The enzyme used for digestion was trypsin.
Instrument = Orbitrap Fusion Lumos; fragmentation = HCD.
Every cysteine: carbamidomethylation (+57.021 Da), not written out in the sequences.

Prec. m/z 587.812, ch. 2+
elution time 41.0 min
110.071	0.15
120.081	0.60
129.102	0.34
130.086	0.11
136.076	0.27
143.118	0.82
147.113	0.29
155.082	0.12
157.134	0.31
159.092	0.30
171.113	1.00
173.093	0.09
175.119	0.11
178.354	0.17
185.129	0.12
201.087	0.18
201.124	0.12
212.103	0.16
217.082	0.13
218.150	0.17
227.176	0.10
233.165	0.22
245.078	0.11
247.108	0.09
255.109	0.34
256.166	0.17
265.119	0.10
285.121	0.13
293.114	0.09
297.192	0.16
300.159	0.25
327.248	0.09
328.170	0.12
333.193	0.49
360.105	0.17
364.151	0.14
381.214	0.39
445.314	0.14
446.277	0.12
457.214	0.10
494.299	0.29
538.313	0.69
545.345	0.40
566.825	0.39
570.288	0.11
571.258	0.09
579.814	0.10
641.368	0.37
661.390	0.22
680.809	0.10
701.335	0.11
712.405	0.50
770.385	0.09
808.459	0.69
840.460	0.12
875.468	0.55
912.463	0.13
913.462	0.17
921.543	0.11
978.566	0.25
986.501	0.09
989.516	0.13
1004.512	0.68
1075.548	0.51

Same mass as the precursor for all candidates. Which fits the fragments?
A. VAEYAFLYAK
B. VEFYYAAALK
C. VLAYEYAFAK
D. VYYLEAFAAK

A, VAEYAFLYAK. In terms of matched b and y ions, the counts are 11 for A, 2 for B, 4 for C and 3 for D.

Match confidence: 99%
Peak assignments:
120.081 → Imm-F
129.102 → y1-H2O
130.086 → y1-NH3
136.076 → Imm-Y
143.118 → a2
147.113 → y1
171.113 → b2
173.093 → int. AE-CO
201.087 → int. AE
201.124 → y2-NH3
218.150 → y2
265.119 → int. EY-CO
293.114 → int. EY
300.159 → b3
364.151 → int. AEY
381.214 → y3
494.299 → y4
641.368 → y5
712.405 → y6
875.468 → y7
986.501 → y8-H2O
1004.512 → y8
1075.548 → y9